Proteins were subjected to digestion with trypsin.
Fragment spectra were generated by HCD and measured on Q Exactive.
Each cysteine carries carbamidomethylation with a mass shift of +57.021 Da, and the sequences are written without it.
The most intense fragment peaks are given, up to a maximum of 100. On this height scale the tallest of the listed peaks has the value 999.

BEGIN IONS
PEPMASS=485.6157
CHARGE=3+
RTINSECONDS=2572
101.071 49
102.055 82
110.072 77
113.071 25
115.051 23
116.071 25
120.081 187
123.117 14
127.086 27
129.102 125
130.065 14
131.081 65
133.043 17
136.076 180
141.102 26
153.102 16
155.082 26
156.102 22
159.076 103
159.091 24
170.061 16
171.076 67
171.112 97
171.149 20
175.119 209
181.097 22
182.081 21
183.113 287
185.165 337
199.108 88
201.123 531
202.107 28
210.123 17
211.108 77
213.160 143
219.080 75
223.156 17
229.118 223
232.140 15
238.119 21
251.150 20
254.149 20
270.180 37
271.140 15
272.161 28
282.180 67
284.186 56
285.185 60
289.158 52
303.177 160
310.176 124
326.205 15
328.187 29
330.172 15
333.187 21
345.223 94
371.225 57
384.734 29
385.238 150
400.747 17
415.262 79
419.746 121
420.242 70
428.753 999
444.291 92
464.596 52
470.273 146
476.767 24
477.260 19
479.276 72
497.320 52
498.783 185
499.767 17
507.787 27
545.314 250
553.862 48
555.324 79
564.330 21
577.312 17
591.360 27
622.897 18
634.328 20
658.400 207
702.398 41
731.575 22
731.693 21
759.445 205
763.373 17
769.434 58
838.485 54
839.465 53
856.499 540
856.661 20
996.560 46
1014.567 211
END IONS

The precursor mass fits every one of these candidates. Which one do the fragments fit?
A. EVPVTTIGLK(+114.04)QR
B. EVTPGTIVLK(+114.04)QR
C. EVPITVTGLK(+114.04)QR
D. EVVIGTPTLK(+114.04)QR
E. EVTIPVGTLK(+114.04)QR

Which one? D, EVVIGTPTLK(+114.04)QR. How many b and y ions does each candidate match? 5 for A, 6 for B, 5 for C, 13 for D and 7 for E.

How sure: high
Peaks accounted for:
428.75 → y6++
856.50 → y6+
201.12 → a2+
185.17 → VI-CO internal
545.31 → y3+
229.12 → b2+
1014.57 → y8+
175.12 → y1+
658.40 → y4+
759.45 → y5+
498.78 → y8-H2O++
303.18 → y2+
470.27 → y7-H2O++
213.16 → VI internal
310.18 → b3-H2O+
419.75 → y6-H2O++
159.08 → GT internal
171.11 → IG internal
199.11 → TP internal
102.06 → a1+
555.32 → y9-H2O++
211.11 → b2-H2O+
479.28 → y7++
420.24 → y6-NH3++
131.08 → GT-CO internal
371.23 → y5-H2O++
838.49 → y6-H2O+
839.47 → y6-NH3+
101.07 → immonium Q
996.56 → y8-H2O+
270.18 → VIG internal
328.19 → b3+
272.16 → IGT internal
507.79 → y8++
181.10 → TP-H2O internal
564.33 → y9++
254.15 → IGT-H2O internal